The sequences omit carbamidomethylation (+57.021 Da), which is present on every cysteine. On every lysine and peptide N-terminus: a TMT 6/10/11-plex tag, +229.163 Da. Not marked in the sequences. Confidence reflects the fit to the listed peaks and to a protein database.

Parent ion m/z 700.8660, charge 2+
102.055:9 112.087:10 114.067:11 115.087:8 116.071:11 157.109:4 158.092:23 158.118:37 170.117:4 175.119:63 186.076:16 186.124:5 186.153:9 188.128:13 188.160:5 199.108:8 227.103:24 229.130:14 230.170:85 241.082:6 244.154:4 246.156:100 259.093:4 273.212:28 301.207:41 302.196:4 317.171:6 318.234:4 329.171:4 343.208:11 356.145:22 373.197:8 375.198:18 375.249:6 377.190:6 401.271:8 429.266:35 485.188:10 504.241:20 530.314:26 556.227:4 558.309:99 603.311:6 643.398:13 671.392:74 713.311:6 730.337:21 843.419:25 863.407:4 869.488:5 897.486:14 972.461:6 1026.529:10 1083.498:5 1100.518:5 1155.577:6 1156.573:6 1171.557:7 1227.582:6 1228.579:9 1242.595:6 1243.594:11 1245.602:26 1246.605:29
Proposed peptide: AQELPEEEAR (prob. 99%)
Mods: only the fixed ones; Molecular formula: C56[13C]4H98N15[15N]O22; Calculated mass: 1399.7146 Da; Error: +2.0 ppm; Bonds covered: 8 of 9; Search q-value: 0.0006; Protein's organism: Mus musculus; Observed mass: 1399.717 Da; Residues whose order the peaks leave open: P5-E6
Fragment assignments:
* 102.055 = imm E
* 112.087 = imm R-NH3
* 157.109 = y1-H2O
* 158.092 = y1-NH3
* 175.119 = y1
* 199.108 = internal PE-CO
* 227.103 = internal PE
* 229.130 = y2-NH3
* 230.170 = cleaved tag
* 241.082 = internal EE-H2O
* 246.156 = y2
* 259.093 = internal EE
* 273.212 = a1
* 301.207 = b1
* 356.145 = internal PEE
* 375.198 = y3
* 401.271 = a2
* 429.266 = b2
* 485.188 = internal PEEE
* 504.241 = y4
* 530.314 = a3
* 556.227 = internal PEEEA
* 558.309 = b3
* 643.398 = a4
* 671.392 = b4
* 713.311 = y6-NH3
* 730.337 = y6
* 843.419 = y7
* 869.488 = a6
* 897.486 = b6
* 972.461 = y8
* 1026.529 = b7
* 1083.498 = y9-NH3
* 1100.518 = y9
* 1155.577 = b8
* 1156.573 = b8 isotope

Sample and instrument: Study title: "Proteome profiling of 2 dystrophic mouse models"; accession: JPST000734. Sample origin: Mus musculus. Experimental condition: strain: C57BL/6 background; material: tibialis anterior muscle; health: mixed: healthy and Duchenne muscular dystrophy models; time: 16 weeks of age; multiplexed genotypes: wild type, mdx, mdx52 (3 mice each); fraction: IEF fraction 23. Protease: trypsin. Recorded with HCD fragmentation (instrument: Q Exactive).